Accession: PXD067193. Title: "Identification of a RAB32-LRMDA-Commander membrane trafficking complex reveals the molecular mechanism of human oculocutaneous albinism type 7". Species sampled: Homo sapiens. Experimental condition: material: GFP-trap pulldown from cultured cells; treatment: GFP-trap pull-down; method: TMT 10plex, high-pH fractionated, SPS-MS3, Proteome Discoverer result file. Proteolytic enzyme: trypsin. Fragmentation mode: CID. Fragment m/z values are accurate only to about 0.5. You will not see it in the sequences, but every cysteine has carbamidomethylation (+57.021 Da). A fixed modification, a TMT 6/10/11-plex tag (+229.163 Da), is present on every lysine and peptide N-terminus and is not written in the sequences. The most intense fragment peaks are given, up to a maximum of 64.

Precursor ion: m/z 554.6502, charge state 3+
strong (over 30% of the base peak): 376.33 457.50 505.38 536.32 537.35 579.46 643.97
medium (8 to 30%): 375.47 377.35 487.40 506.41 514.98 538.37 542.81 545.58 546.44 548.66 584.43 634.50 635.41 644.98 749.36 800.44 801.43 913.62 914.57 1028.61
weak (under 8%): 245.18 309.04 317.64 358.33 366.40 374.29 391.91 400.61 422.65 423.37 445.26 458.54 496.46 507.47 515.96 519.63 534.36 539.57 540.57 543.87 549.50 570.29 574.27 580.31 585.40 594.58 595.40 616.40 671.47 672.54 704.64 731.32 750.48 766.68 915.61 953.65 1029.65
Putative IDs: {"QLLSELDEEK": 0.99}
Error: -0.1 ppm | Cleavages seen: 7 of 9 | From protein: SH3 domain-containing kinase-binding protein 1 (SH3KBP1, Q96B97) | Protein's organism: Homo sapiens | Order not shown by the fragments: Q1-L3
Assignments: y4^2+ (375.47); y1 (376.33); y1 isotope (377.35); b6^2+ (457.50); y6-H2O^2+ or y2-H2O (487.40); y6^2+ (496.46); y2 (505.38); y2 isotope (506.41); b7^2+ (514.98); parent-H2O^3+ (548.66); b8^2+ (579.46); b3 (584.43); b3 isotope (585.40); y3-H2O (616.40); y3 (634.50); y3 isotope (635.41); b9^2+ (643.97); b4 (671.47); y4 (749.36); y4 isotope (750.48); b5 (800.44); b5 isotope (801.43); b6 (913.62); b6 isotope (914.57); b7 (1028.61); b7 isotope (1029.65)